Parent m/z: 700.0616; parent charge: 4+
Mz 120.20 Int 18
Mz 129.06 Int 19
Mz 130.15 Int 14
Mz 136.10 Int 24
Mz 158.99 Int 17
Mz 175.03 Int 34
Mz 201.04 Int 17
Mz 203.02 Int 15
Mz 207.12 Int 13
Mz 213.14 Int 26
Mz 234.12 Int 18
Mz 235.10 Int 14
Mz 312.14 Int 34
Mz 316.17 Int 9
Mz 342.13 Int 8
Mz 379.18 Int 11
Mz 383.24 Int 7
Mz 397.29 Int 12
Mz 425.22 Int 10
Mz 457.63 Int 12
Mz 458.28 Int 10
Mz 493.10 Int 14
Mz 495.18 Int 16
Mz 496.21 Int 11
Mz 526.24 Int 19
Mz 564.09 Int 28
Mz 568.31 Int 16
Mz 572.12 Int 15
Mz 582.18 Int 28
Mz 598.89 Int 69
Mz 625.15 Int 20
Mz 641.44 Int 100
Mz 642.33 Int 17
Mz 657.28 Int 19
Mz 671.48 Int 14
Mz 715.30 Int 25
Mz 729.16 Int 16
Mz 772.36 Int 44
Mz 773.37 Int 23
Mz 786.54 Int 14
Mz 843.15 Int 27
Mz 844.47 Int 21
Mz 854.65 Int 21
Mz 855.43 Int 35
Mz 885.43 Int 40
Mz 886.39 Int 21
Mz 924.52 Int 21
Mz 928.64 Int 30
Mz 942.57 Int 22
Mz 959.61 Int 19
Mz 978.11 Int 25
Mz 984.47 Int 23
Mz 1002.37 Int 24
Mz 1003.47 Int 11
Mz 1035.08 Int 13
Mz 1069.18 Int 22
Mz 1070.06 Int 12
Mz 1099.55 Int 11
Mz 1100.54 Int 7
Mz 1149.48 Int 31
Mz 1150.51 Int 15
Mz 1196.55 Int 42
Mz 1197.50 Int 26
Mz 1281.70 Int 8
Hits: {"HGDGQSFNAEDFDDIFSSIFGQHAR": "99%"}
PTMs: none; Elemental formula: C122H169N35O42; Share of listed intensity explained: 26%; Bond coverage: 11 of 24; Measured neutral mass: 2796.217 Da; Cleavage: one end was not made by the enzyme; Stretches of unproven order: H1-Q5, E10-I15, S17-I19, G21-Q22, H23-A24
Identified fragments: 175.03: y1; 383.24: y3; 568.31: y5; 715.30: y6; 1002.37: y9; 1149.48: y10; 942.57: y16 2+; 978.11: y17 2+; 1035.08: y18 2+; 495.18: b5; 582.18: b6; 729.16: b7; 843.15: b8; 457.63: b9 2+; 1099.55: y19-H2O 2+; 564.09: b6-H2O; 1003.47: y9 M+1; 1150.51: y10 M+1

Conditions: The enzyme used for digestion was trypsin. Acquired on Orbitrap Fusion with HCD. Fragment m/z values are accurate only to about 0.5.